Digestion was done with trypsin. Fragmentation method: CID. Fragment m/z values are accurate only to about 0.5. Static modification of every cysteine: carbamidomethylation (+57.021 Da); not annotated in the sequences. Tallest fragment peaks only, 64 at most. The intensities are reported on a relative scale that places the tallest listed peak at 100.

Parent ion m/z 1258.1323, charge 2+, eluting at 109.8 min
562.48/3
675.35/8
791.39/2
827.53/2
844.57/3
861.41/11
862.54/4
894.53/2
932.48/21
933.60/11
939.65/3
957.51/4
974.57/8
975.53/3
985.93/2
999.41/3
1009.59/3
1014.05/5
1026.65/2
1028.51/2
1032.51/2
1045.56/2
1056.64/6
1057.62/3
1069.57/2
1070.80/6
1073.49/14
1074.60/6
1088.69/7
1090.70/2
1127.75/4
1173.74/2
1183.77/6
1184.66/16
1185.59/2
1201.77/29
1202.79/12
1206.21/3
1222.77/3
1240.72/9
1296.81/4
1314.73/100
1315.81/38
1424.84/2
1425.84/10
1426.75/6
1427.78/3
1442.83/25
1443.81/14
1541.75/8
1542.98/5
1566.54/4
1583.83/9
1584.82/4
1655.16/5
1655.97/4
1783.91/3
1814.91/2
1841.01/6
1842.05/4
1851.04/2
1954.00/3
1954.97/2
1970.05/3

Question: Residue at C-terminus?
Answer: That is arginine (R).

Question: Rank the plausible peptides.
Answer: VYILGEGNQVQPEGVAGELCVAGR, 0.99

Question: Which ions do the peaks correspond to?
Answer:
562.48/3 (y5)
675.35/8 (none)
791.39/2 (none)
827.53/2 (none)
844.57/3 (y8-17)
861.41/11 (y8)
862.54/4 (y8 M+1)
894.53/2 (none)
932.48/21 (y9)
933.60/11 (y9 M+1)
939.65/3 (none)
957.51/4 (b9-17)
974.57/8 (b9)
975.53/3 (b9 M+1)
985.93/2 (none)
999.41/3 (none)
1009.59/3 (none)
1014.05/5 (y20^2)
1026.65/2 (none)
1028.51/2 (none)
1032.51/2 (none)
1045.56/2 (a10)
1056.64/6 (b10-17)
1057.62/3 (b10-17 M+1)
1069.57/2 (none)
1070.80/6 (none)
1073.49/14 (b10)
1074.60/6 (b10 M+1)
1088.69/7 (y11)
1090.70/2 (none)
1127.75/4 (none)
1173.74/2 (a11)
1183.77/6 (b11-18)
1184.66/16 (b11-17)
1185.59/2 (b11-17 M+1)
1201.77/29 (b11)
1202.79/12 (b11 M+1)
1206.21/3 (none)
1222.77/3 (none)
1240.72/9 (none)
1296.81/4 (y13-18)
1314.73/100 (y13)
1315.81/38 (y13 M+1)
1424.84/2 (y14-18)
1425.84/10 (y14-17)
1426.75/6 (y14-17 M+1)
1427.78/3 (none)
1442.83/25 (y14)
1443.81/14 (y14 M+1)
1541.75/8 (y15)
1542.98/5 (none)
1566.54/4 (none)
1583.83/9 (b15)
1584.82/4 (b15 M+1)
1655.16/5 (none)
1655.97/4 (none)
1783.91/3 (y17)
1814.91/2 (none)
1841.01/6 (none)
1842.05/4 (none)
1851.04/2 (none)
1954.00/3 (b19)
1954.97/2 (b19 M+1)
1970.05/3 (y19)

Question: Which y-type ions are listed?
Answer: y5, y8, y9, y11, y13, y14, y15, y17, y19 and y20.